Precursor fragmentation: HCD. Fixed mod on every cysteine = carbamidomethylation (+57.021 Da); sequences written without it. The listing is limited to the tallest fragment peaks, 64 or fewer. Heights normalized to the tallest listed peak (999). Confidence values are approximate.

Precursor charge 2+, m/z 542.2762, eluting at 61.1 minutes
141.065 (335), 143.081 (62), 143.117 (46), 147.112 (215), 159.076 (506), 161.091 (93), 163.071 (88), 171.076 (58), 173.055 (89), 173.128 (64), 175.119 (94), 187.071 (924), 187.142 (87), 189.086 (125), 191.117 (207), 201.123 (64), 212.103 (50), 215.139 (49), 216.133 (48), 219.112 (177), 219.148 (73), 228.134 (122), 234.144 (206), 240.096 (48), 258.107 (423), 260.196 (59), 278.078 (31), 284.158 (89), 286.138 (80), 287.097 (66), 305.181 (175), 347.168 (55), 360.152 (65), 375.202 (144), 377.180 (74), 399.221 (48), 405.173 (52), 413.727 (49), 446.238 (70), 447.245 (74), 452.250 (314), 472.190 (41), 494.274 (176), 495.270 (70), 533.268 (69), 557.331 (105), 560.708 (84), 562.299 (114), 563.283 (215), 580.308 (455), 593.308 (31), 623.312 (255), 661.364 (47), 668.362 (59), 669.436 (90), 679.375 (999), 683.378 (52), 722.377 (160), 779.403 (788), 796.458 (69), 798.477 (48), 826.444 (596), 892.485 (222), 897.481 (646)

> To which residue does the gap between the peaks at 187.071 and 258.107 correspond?
Observed 71.036, residue mass 71.037, matched to alanine (A).

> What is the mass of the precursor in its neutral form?
1082.538 Da, obtained as 2 × (m/z − 1.00728).

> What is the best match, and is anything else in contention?
GEAFVQFASK, confident, 99%

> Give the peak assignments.
y1 (147.112), y2 (234.144), y3 (305.181), y4 (452.250), y5 (580.308), y6 (679.375), y7 (826.444), y7++ (413.727), y8 (897.481), b2 (187.071), b3 (258.107), b4 (405.173), y2-H2O (216.133), y5-H2O (562.299), y5-NH3 (563.283), y6-H2O (661.364), b3-H2O (240.096), a2 (159.076), a4 (377.180), prec-H2O++ (533.268), internal-AF-CO (191.117), internal-AF (219.112), internal-VQ (228.134), internal-QFA (347.168), internal-FVQ (375.202), internal-AFVQ (446.238)

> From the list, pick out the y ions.
y1, y2, y3, y4, y5, y6, y7 and y8.

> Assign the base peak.
That's y6 at m/z 679.375, in other words the last 6 residues (VQFASK), charge 1+.